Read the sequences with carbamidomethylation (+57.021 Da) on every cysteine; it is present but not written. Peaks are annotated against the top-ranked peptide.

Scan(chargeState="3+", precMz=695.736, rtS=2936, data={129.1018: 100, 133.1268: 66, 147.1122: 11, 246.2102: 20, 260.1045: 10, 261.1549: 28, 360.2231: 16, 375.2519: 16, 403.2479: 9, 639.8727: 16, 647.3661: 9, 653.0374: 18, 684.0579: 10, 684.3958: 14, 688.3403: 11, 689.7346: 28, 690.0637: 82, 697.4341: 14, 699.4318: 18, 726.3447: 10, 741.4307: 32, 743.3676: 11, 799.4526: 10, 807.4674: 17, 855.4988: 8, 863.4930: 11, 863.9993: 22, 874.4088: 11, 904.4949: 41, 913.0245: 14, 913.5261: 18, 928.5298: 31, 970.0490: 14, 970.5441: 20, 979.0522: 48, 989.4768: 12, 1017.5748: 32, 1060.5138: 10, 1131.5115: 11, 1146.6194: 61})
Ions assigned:
  147.1122 y1 +K
  261.1549 y2 +N
  360.2231 y3 +V
  699.4318 y12++
  807.4674 y14++ +TD
  928.5298 y16++ +EI
  979.0522 y17++ +T
  653.0374 y17+++
  863.4930 b15++
  913.0245 b16++ +V
  970.0490 b17++ +N
  129.1018 y1-H2O
  684.3958 y6-NH3
  855.4988 y15-NH3++
  970.5441 y17-NH3++
  689.7346 precursor-H2O+++
  690.0637 precursor-NH3+++
  863.9993 b15++ isotope
  913.5261 b16++ isotope
First choice: KTEITDKLRGEINKVVNK
Est. probability: 0.90
Molecular formula: C90H161N27O29 | Calculated mass: 2084.1954 Da | Bond coverage: 7 of 17 | Protein: RuvB-like 1 (RUVBL1, Q9Y265) | Taxon: Homo sapiens | Order not fixed by the main ion series: E3-I4, T5-D6, K7-V15

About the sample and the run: The sample was taken from Homo sapiens. Sample conditions: extract: whole proteome; method: triplex SILAC (light/medium/heavy), basic reversed-phase fractionation, Q Exactive; silac mix: light lenalidomide 1 uM, medium lenalidomide 10 uM, heavy DMSO; fraction: 17. Cleaved with trypsin. Acquired with HCD fragmentation.